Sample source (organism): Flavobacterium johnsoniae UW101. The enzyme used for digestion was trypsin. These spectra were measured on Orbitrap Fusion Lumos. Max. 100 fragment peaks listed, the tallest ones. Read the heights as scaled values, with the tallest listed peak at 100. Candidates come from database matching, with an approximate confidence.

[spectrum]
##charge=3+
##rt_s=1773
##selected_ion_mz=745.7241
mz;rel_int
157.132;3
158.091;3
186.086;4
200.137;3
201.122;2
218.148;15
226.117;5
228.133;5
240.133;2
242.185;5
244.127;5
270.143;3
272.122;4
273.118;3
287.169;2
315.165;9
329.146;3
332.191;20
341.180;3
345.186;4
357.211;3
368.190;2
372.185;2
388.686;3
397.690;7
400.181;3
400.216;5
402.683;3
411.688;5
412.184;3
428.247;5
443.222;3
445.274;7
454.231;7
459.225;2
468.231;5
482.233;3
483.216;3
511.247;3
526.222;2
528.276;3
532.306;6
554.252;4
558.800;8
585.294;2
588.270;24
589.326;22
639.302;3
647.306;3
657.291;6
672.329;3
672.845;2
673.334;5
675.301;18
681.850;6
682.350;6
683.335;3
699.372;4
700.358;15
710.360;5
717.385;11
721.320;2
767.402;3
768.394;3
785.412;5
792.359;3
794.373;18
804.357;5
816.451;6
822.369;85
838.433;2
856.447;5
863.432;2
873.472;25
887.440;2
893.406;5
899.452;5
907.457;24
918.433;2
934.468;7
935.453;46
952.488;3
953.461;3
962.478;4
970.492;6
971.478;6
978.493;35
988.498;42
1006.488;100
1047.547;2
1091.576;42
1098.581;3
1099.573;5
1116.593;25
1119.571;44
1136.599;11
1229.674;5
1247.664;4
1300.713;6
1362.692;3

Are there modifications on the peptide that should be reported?
Negative.

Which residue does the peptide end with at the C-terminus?
Lysine [K].

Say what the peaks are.
218.148 = y2 | 332.191 = y3 | 445.274 = y4 | 532.306 = y5 | 589.326 = y6 | 717.385 = y7 | 816.451 = y8 | 873.472 = y9 | 988.498 = y10 | 1116.593 = y11 | 558.800 = y11(2+) | 1229.674 = y12 | 1300.713 = y13 | 345.186 = b3 | 588.270 = b5 | 675.301 = b6 | 822.369 = b7 | 411.688 = b7(2+) | 935.453 = b8 | 468.231 = b8(2+) | 1006.488 = b9 | 1119.571 = b10 | 1247.664 = b11 | 1362.692 = b12 | 681.850 = b12(2+) | 710.360 = b13(2+) | 952.488 = b18(2+) | 200.137 = y2-H2O | 201.122 = y2-NH3 | 315.165 = y3-NH3 | 428.247 = y4-NH3 | 699.372 = y7-H2O | 700.358 = y7-NH3 | 400.216 = y8-NH3(2+) | 856.447 = y9-NH3 | 970.492 = y10-H2O | 971.478 = y10-NH3 | 1098.581 = y11-H2O | 1099.573 = y11-NH3 | 657.291 = b6-H2O | 329.146 = b6-H2O(2+) | 804.357 = b7-H2O | 402.683 = b7-H2O(2+) | 918.433 = b8-NH3 | 459.225 = b8-H2O(2+) | 672.845 = b12-H2O(2+) | 673.334 = b12-NH3(2+) | 887.440 = b17-NH3(2+) | 647.306 = a6 | 794.373 = a7 | 907.457 = a8 | 978.493 = a9 | 1091.576 = a10 | 158.091 = int(QG-CO) | 186.086 = int(QG) | 228.133 = int(VQ) | 242.185 = int(IK) | 244.127 = int(KD) | 272.122 = int(DGV) | 273.118 = int(QGS) | 357.211 = int(IKD) | 372.185 = int(VQGS) | 400.181 = int(DGVQ) | 682.350 = b12(2+) iso1

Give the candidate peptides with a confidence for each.
TSRQDSFIAIKDGVQGSLNAK
Confidence: confident